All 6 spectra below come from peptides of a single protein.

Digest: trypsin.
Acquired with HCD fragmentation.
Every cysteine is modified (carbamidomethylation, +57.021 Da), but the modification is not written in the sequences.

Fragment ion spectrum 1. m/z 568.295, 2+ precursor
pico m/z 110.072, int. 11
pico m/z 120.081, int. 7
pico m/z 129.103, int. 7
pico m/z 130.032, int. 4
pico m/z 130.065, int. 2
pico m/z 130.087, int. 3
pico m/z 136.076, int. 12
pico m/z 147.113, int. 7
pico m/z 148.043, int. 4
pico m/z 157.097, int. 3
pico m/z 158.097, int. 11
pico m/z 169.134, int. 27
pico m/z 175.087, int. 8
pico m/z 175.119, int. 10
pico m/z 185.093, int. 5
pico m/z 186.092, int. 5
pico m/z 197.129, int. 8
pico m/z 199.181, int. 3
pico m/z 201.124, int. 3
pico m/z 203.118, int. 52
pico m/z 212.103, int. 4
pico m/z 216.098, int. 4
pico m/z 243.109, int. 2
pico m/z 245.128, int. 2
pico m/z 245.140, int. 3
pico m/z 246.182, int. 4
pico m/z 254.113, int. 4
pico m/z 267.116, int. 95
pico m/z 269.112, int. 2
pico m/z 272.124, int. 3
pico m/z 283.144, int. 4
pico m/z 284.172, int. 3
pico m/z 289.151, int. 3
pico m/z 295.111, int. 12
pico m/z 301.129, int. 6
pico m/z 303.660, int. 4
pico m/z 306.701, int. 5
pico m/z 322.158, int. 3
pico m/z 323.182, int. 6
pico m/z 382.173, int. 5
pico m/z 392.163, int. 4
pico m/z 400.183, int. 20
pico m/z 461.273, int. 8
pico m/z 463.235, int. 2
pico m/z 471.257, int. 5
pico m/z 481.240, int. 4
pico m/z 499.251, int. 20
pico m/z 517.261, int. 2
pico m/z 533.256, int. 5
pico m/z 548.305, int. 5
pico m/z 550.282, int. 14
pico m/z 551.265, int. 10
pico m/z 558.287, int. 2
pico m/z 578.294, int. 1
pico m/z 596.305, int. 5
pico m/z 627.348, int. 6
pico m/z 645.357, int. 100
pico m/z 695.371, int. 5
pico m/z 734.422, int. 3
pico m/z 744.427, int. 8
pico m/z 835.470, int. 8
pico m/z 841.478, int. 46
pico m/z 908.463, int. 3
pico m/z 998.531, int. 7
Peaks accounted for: 120.081 = imm. F, 129.103 = y1-H2O, 130.087 = y1-NH3, 147.113 = y1, 157.097 = PS-CO internal, 169.134 = PV-CO internal, 185.093 = PS internal, 197.129 = PV internal, 216.098 = SQ internal, 245.128 = FP internal, 246.182 = y2, 254.113 = PSS-H2O internal, 267.116 = a2, 272.124 = PSS internal, 295.111 = b2, 323.182 = y6^2, 392.163 = b3, 400.183 = PSSQ internal, 461.273 = y4, 499.251 = PSSQV internal, 548.305 = y5, 596.305 = PVPSSQ internal, 627.348 = y6-H2O, 645.357 = y6, 744.427 = y7, 841.478 = y8
Candidate peptides:
1) M(ox)FPVPSSQVK (confidence 0.99)

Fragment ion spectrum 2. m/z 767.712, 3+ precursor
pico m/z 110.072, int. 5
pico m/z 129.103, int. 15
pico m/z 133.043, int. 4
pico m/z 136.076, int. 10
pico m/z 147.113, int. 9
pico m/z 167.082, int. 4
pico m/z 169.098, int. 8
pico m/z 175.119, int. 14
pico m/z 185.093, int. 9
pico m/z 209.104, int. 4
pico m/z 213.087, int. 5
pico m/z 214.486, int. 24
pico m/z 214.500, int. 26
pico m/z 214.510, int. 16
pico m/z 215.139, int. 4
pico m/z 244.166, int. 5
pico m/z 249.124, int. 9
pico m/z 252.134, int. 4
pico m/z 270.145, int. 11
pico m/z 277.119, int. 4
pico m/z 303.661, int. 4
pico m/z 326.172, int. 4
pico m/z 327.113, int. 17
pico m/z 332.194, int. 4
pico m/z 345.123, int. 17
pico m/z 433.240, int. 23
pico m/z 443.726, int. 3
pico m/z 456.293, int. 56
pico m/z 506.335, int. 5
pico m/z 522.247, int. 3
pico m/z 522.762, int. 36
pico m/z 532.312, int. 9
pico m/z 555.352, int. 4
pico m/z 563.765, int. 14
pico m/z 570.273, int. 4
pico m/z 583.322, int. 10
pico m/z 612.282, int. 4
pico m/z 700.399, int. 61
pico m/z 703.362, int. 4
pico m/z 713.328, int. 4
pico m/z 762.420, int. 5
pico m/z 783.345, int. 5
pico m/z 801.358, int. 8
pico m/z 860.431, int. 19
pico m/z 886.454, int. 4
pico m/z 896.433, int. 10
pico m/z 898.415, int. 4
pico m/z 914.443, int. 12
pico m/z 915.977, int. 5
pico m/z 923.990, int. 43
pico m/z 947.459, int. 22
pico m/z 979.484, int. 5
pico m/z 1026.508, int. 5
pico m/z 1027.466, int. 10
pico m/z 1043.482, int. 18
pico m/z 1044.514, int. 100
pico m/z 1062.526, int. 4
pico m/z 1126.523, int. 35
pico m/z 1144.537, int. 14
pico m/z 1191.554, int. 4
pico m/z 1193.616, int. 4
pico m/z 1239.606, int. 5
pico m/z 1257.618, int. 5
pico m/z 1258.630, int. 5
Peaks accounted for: 110.072 = imm. H, 129.103 = y1-H2O, 133.043 = imm. C(cam), 147.113 = y1, 167.082 = PS-H2O internal, 169.098 = b2-H2O, 185.093 = PS internal, 215.139 = TL internal, 270.145 = b3-CH4SO, 327.113 = PSC-H2O internal, 332.194 = y3, 345.123 = PSC internal, 433.240 = y4, 522.247 = b10^2, 522.762 = y10^2, 532.312 = y5, 563.765 = b11-H2O^2, 570.273 = b5, 612.282 = PSCPAV internal, 700.399 = y7, 783.345 = b8-H2O, 801.358 = b8, 860.431 = y8, 896.433 = b9-H2O, 914.443 = b9, 947.459 = y9, 979.484 = b10-CH4SO, 1026.508 = y10-H2O, 1043.482 = b10, 1044.514 = y10, 1126.523 = b11-H2O, 1144.537 = b11, 1193.616 = b12-CH4SO, 1239.606 = b12-H2O, 1257.618 = b12, 1258.630 = y12
Candidate peptides:
1) VSM(ox)VHGSSLETLPSCPAVTGQK (confidence 0.99)

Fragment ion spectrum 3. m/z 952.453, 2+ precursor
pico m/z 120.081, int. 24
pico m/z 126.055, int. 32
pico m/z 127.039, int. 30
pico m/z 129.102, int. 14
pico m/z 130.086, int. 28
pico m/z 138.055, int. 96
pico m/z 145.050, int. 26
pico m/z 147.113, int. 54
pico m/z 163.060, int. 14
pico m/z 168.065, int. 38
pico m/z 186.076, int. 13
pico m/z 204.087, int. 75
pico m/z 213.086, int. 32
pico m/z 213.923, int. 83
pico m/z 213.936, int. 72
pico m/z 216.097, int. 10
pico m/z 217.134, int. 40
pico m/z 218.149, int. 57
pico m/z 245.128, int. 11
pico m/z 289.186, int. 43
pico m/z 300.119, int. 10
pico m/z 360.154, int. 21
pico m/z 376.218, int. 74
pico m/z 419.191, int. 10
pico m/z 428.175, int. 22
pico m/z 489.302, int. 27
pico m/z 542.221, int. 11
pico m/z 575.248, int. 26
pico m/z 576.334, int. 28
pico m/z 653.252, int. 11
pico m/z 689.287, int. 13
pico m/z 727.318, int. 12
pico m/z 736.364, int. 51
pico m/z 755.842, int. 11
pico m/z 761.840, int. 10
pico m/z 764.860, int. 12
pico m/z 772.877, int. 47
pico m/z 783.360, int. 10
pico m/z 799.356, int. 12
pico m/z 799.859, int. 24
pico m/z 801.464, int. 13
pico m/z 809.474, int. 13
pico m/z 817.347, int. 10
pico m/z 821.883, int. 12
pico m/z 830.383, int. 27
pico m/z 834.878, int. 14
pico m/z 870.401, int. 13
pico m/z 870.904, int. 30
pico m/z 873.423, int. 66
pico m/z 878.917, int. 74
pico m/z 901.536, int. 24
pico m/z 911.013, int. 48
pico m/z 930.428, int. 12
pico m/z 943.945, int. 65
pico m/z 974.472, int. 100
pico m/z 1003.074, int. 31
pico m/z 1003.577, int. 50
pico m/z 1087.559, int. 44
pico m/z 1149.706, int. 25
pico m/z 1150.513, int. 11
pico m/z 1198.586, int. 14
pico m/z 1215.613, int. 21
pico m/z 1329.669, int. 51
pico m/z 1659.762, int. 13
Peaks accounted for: 120.081 = imm. F, 129.102 = y1-H2O, 130.086 = y1-NH3, 147.113 = y1, 213.086 = PD internal, 216.097 = SQ internal, 217.134 = a2, 218.149 = y2, 245.128 = b2, 289.186 = y3, 300.119 = PDS internal, 360.154 = b3, 376.218 = y4, 428.175 = PDSQ internal, 489.302 = y5, 542.221 = PDSQN internal, 575.248 = b5, 576.334 = y6, 689.287 = b6, 736.364 = y7, 755.842 = b13-H2O^2, 772.877 = y14^2, 799.356 = b14-H2O^2, 817.347 = b7, 821.883 = y15-NH3^2, 830.383 = y15^2, 834.878 = b15-H2O^2, 873.423 = y8, 878.917 = y16^2, 930.428 = b8, 943.945 = prec-NH3^2, 974.472 = y9, 1087.559 = y10, 1198.586 = y11-NH3, 1215.613 = y11, 1659.762 = y15
Candidate peptides:
1) FPDSQNQLTHCSLSAAK (confidence 0.99)

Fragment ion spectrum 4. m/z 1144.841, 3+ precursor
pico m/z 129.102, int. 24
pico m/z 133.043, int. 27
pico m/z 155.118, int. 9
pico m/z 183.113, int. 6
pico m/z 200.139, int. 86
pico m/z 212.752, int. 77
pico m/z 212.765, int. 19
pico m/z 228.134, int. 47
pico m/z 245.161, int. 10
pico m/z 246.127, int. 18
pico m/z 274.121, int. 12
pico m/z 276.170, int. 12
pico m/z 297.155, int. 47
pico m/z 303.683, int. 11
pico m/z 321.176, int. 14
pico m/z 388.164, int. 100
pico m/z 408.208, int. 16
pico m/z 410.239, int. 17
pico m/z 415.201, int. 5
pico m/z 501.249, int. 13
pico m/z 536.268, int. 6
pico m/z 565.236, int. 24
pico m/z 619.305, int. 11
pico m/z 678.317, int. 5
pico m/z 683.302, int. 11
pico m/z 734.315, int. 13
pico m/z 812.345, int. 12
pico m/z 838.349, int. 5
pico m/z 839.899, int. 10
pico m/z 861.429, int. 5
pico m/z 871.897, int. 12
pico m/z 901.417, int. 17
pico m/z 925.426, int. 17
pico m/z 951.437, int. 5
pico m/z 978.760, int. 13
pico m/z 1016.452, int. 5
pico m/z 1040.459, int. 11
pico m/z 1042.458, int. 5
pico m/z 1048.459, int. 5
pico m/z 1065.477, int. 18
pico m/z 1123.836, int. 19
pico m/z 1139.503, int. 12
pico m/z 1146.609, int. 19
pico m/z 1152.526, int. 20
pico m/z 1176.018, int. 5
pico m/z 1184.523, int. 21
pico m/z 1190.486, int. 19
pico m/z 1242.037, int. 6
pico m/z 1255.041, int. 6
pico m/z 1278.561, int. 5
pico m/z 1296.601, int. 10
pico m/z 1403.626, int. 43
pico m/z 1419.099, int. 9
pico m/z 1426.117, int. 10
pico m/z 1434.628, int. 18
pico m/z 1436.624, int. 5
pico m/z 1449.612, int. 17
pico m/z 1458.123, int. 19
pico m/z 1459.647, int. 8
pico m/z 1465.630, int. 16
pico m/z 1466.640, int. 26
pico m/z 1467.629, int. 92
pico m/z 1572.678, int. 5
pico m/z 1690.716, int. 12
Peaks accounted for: 129.102 = y1-H2O, 133.043 = imm. C(cam), 200.139 = a2, 228.134 = b2, 246.127 = IC-CO internal, 274.121 = IC internal, 276.170 = FK internal, 321.176 = y3, 388.164 = b3, 408.208 = y4, 501.249 = b4, 536.268 = y5, 565.236 = PSEHN internal, 619.305 = y6-CH4SO, 683.302 = y6, 734.315 = y13^2, 812.345 = y7, 839.899 = y15-CH4SO^2, 861.429 = y8-CH4SO, 871.897 = y15^2, 925.426 = y8, 951.437 = b8, 1040.459 = y9, 1048.459 = b9-NH3, 1065.477 = b9, 1152.526 = y21-CH4SO^2, 1184.523 = y21^2, 1403.626 = y13-CH4SO, 1434.628 = y26-CH4SO^2, 1449.612 = y13-H2O, 1458.123 = y26-NH3^2, 1466.640 = y26^2, 1467.629 = y13, 1690.716 = b15
Candidate peptides:
1) NICLPSEHNPGNQNDFKPTNDDIEM(ox)QSSSK (confidence 0.99)

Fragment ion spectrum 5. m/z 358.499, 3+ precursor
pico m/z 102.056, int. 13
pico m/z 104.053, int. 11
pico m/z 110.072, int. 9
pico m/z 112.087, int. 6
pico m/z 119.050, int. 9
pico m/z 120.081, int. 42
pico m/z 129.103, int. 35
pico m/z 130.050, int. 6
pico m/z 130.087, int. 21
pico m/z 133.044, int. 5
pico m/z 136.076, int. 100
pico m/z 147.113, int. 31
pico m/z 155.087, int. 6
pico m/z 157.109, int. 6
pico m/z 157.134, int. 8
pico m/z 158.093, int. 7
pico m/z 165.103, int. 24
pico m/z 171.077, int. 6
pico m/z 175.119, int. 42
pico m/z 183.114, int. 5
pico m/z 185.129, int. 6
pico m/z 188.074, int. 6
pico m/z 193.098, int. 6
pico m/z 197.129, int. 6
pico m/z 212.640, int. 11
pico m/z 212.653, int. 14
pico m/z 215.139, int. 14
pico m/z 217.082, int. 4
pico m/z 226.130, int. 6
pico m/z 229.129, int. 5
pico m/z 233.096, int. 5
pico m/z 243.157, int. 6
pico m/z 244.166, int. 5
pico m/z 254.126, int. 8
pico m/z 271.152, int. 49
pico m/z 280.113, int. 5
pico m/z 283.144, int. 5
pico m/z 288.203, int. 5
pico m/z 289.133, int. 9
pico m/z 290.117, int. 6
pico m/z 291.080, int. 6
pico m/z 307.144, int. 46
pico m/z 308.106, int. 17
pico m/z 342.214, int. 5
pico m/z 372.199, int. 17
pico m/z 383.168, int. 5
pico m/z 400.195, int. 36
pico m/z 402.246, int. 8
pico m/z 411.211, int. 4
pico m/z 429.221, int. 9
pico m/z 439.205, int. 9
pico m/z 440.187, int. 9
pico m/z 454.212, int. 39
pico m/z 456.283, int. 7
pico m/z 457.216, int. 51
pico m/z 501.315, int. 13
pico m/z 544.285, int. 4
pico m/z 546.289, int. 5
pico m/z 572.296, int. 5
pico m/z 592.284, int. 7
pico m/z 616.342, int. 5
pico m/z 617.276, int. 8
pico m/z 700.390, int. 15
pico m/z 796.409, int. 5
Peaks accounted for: 102.056 = imm. E, 112.087 = imm. R-NH3, 120.081 = imm. F, 129.103 = y1-H2O, 130.087 = y1-NH3, 133.044 = imm. C(cam), 136.076 = imm. Y, 147.113 = y1, 243.157 = a2, 254.126 = b2-NH3, 271.152 = b2, 280.113 = FC-CO internal, 289.133 = y2-H2O, 290.117 = y2-NH3, 307.144 = y2, 308.106 = FC internal, 372.199 = a3, 383.168 = b3-NH3, 400.195 = b3, 429.221 = a4, 439.205 = b4-H2O, 440.187 = b4-NH3, 454.212 = y3, 457.216 = b4, 617.276 = y4
Candidate peptides:
1) RNEGYFCK (confidence 0.99)

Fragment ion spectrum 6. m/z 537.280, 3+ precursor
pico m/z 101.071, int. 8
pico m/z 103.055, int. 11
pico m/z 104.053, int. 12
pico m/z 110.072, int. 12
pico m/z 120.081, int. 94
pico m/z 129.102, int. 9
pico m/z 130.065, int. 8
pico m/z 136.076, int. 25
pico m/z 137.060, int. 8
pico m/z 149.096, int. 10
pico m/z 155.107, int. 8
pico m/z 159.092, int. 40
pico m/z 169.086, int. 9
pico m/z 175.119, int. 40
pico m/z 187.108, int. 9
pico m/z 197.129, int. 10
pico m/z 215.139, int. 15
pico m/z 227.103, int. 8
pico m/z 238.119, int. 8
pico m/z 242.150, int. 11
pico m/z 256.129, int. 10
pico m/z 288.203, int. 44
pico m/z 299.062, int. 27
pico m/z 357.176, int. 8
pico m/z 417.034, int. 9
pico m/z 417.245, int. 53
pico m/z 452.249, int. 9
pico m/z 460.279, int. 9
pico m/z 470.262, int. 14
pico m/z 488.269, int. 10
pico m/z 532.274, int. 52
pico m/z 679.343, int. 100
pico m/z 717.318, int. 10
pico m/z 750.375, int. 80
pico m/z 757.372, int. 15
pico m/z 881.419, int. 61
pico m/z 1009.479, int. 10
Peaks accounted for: 101.071 = imm. Q, 104.053 = imm. M, 120.081 = imm. F, 175.119 = y1, 187.108 = SV internal, 197.129 = b2-H2O, 215.139 = b2, 242.150 = LQ internal, 288.203 = y2, 417.245 = y3, 460.279 = a5, 470.262 = b5-H2O, 488.269 = b5, 532.274 = y4, 679.343 = y5, 750.375 = y6, 881.419 = y7, 1009.479 = y8
Candidate peptides:
1) LTSSVLQMAFDELR (confidence 0.99)

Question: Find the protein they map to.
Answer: A-kinase anchor protein 11 (AKAP11, Q9UKA4, Homo sapiens).